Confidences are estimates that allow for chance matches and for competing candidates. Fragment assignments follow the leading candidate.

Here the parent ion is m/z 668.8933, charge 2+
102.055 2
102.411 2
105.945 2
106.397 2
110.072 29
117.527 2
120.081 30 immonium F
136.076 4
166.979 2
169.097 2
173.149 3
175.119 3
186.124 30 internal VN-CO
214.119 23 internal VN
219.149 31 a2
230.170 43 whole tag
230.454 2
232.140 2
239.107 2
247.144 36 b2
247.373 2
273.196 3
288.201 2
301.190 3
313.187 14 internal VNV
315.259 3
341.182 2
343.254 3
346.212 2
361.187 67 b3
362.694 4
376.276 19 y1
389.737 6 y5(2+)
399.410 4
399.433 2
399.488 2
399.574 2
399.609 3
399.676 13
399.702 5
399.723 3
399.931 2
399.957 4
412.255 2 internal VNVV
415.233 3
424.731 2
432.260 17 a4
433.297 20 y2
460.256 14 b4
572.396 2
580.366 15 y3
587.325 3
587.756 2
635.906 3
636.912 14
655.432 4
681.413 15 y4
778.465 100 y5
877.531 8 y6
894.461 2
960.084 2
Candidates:
* FVNVVPTFGK(+229.16) (high, 99%)
Modified residues: a TMT 6/10/11-plex tag on K10 | Chemical formula: C62[13C]4H102N13[15N]O15 | Monoisotopic mass: 1335.7754 Da | Error: -2.5 ppm | Cleavages seen: 8 of 9 | Precursor neutral mass: 1335.772 Da | Order not fixed by the main ion series: F1-V2

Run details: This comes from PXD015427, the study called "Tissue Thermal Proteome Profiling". The material is from Rattus norvegicus. Digest: trypsin. Instrument and fragmentation method: Q Exactive, HCD.